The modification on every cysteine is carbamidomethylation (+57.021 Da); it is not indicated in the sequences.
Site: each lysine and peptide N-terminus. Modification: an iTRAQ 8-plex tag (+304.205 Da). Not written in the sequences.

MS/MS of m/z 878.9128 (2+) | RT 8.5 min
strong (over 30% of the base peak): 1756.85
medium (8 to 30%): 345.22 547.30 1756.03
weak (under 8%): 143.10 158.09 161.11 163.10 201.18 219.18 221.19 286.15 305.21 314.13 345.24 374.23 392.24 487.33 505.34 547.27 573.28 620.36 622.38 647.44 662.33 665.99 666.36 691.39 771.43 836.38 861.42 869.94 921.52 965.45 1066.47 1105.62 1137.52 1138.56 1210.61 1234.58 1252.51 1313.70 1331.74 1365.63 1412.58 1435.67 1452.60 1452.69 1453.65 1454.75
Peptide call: SIDATESSN[Deamidated]SDGLR (confidence 65%)
Measured neutral mass: 1755.811 Da
Peak annotations:
- y3, 345.22
- y8, 836.38
- y10, 1066.47
- y11, 1137.52
- y12, 1252.51
- y13, 1365.63
- b1, 392.24
- b3, 620.36
- b4, 691.39
- y1-NH3, 158.09
- p-H2O^2+, 869.94
- p, 1756.85
- cleaved tag, 305.21

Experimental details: Organism of origin: Arachis hypogaea. Conditions of this sample: run type: fraction series; material: shell; extract: high-pH reversed-phase peptide fraction; itraq channels: mixed treatment conditions. Cleavage enzyme: trypsin. Spectra from TripleTOF 5600.